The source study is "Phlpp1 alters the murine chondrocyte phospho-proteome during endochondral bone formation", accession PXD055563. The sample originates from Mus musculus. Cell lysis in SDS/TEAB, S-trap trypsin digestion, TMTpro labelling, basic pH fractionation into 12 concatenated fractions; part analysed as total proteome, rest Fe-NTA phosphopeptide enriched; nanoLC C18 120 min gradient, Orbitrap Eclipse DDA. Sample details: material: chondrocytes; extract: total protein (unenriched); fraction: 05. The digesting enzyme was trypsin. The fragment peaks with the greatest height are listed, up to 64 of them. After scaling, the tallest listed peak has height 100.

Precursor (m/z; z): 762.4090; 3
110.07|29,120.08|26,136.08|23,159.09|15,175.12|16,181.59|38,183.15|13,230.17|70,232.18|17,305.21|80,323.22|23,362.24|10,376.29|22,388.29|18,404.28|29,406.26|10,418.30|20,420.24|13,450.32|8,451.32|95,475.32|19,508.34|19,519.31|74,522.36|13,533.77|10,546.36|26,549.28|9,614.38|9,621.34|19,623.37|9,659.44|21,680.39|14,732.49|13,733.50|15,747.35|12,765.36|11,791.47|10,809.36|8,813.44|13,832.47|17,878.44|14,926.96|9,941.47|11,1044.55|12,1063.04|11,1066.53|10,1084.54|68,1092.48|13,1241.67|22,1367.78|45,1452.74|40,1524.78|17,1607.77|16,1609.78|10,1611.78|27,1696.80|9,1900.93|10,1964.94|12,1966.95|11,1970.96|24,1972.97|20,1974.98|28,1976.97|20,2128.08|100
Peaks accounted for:
451.32: y1 +K[+304.2071]
508.34: y2 +G
1241.67: y9
621.34: y9²⁺
1524.78: y12 +APD
941.47: y15²⁺ +DIE
404.28: b1 +[+304.2071]-V
519.31: b2 +D
832.47: b5 +IEA
1044.55: b7 +PD
614.38: b3-H2O
376.29: a1
305.21: cleaved tag
Peptide call: [+304.2071]-VDIEAPDVSIEGPEGK[+304.2071] + a sodium ion in place of a proton (+21.982 Da) (site open) 90%
From protein: AHNAK nucleoprotein (Ahnak, E9Q616)
Precursor neutral mass: 2284.205 Da